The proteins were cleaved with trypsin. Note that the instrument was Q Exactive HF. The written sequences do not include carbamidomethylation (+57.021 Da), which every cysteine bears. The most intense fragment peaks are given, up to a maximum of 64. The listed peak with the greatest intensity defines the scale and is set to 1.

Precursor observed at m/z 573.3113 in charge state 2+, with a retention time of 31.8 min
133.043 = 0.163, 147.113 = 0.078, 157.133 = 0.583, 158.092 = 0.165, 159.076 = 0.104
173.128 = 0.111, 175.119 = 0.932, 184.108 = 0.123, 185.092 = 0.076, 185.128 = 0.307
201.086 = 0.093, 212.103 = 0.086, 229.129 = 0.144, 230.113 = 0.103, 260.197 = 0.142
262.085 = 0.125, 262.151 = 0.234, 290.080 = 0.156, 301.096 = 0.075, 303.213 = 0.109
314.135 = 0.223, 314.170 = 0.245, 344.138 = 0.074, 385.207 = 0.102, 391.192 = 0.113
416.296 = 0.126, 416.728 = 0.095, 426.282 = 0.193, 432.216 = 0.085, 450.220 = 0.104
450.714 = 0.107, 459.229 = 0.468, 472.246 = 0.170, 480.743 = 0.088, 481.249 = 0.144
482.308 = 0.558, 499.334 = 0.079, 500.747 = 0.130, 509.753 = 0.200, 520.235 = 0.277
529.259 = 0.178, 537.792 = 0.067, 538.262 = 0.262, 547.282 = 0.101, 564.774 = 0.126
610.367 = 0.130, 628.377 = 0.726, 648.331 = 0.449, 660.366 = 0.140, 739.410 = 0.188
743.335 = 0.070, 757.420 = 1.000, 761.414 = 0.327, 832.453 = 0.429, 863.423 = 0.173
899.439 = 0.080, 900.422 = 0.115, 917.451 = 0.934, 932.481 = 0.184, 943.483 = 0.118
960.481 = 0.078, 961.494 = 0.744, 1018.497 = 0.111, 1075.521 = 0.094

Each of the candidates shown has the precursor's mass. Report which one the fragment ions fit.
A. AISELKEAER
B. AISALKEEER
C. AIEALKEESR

Answer: C, AIEALKEESR.

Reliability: near certain
Ion assignments: 175.119 y1; 262.151 y2; 391.192 y3; 520.235 y4; 648.331 y5; 761.414 y6; 832.453 y7; 416.728 y7++; 961.494 y8; 481.249 y8++; 537.792 y9++; 185.128 b2; 314.170 b3; 385.207 b4; 158.092 y1-NH3; 943.483 y8-H2O; 472.246 y8-H2O++; 157.133 a2